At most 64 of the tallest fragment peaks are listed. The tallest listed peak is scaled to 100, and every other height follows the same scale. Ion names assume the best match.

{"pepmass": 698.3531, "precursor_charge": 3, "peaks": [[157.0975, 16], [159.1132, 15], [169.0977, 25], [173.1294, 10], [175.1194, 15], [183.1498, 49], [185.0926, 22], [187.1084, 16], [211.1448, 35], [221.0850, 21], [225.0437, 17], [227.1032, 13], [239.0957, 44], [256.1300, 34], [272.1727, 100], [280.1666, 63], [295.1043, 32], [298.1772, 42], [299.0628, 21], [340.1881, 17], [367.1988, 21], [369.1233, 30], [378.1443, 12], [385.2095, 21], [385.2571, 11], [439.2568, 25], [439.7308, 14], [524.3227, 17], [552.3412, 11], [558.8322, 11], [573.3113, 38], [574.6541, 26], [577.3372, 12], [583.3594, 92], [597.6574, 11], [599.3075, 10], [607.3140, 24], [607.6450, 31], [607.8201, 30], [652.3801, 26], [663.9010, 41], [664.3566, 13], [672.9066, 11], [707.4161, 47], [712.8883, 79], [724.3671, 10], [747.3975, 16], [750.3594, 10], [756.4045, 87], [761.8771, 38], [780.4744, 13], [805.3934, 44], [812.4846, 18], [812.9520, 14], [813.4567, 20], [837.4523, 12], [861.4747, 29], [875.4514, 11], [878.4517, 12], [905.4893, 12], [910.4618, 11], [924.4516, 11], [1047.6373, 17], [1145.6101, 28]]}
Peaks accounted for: [(175.1194, "y1"), (272.1727, "y2"), (385.2571, "y3"), (583.3594, "y5"), (750.3594, "y6"), (878.4517, "y7"), (439.7308, "y7++"), (1145.6101, "y10"), (573.3113, "y10++"), (761.8771, "y13++"), (805.3934, "y14++"), (910.4618, "y16++"), (607.3140, "y16+++"), (187.1084, "b2"), (652.3801, "y6-H3PO4"), (780.4744, "y7-H3PO4"), (1047.6373, "y10-H3PO4"), (524.3227, "y10-H3PO4++"), (607.8201, "y11-H3PO4++"), (664.3566, "y12-H3PO4++"), (712.8883, "y13-H3PO4++"), (756.4045, "y14-H3PO4++"), (812.9520, "y15-H3PO4++"), (861.4747, "y16-H3PO4++"), (169.0977, "b2-H2O"), (256.1300, "b3-H2O"), (159.1132, "a2"), (157.0975, "internal SP-CO"), (183.1498, "internal PL-CO"), (185.0926, "internal SP"), (211.1448, "internal PL"), (280.1666, "internal SPL-H2O"), (298.1772, "internal SPL"), (378.1443, "internal PLS[Phospho]"), (385.2095, "internal SSPL"), (607.6450, "y16+++ isotope"), (813.4567, "y15-H3PO4++ isotope")]
Likeliest peptide: VSSPLSPLS[Phospho]PGIKS[Phospho]PTIPR
Estimated confidence: firm, 99%
Also possible: none
PTMs: phosphorylation on S9 and phosphorylation on S14
Molecular formula: C87H151N23O32P2
Intensity explained: 69%
Bonds covered: 11 of 18

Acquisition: Species in the dataset: Saccharomyces cerevisiae and Homo sapiens. Experimental condition: extract: phosphopeptides (Fe(III)-IMAC enrichment). Which instrument? Orbitrap Fusion Lumos.